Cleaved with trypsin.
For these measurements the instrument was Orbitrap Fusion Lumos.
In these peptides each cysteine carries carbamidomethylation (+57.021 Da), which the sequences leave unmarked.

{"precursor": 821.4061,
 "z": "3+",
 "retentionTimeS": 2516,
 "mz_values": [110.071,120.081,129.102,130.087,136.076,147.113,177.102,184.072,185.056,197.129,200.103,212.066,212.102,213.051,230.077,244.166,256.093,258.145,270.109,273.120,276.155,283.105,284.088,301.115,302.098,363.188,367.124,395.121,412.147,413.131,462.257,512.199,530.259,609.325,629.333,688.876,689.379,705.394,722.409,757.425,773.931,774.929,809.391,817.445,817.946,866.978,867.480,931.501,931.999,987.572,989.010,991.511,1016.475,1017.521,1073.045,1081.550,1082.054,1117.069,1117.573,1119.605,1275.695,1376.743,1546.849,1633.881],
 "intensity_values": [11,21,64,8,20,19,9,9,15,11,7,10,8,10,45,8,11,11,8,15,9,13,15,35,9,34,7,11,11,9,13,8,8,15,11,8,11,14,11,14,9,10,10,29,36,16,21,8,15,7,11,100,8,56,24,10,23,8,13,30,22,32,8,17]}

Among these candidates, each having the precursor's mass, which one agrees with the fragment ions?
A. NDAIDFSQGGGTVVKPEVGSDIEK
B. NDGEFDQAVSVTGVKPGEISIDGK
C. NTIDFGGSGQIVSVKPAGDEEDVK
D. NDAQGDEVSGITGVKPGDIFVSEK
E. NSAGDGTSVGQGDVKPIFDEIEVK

D, peptide NDAQGDEVSGITGVKPGDIFVSEK. Matched b and y ion counts: 6 for A, 3 for B, 1 for C, 23 for D and 2 for E.

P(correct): 99%
What each peak is:
y1 147.11
y2 276.16
y3 363.19
y4 462.26
y5 609.33
y6 722.41
y9 991.51
y10 1119.61
y12 1275.70
y13 1376.74
y13²⁺ 688.88
y15 1546.85
y15²⁺ 773.93
y16 1633.88
y16²⁺ 817.45
y17²⁺ 866.98
y18²⁺ 931.50
y19²⁺ 989.01
y20²⁺ 1017.52
y21²⁺ 1081.55
y22²⁺ 1117.07
b2 230.08
b3 301.12
y1-H2O 129.10
y1-NH3 130.09
y2-H2O 258.15
y21-NH3²⁺ 1073.05
b2-H2O 212.07
b2-NH3 213.05
b3-H2O 283.11
b3-NH3 284.09
b4-NH3 412.15
a3 273.12
int(AQ) 200.10
int(PGD) 270.11
int(GDE) 302.10
int(PGDIF) 530.26
int(PGDIFV) 629.33
F immonium 120.08
y13²⁺+i 689.38
y16²⁺+i 817.95
y17²⁺+i 867.48
y18²⁺+i 932.00
y21²⁺+i 1082.05
y22²⁺+i 1117.57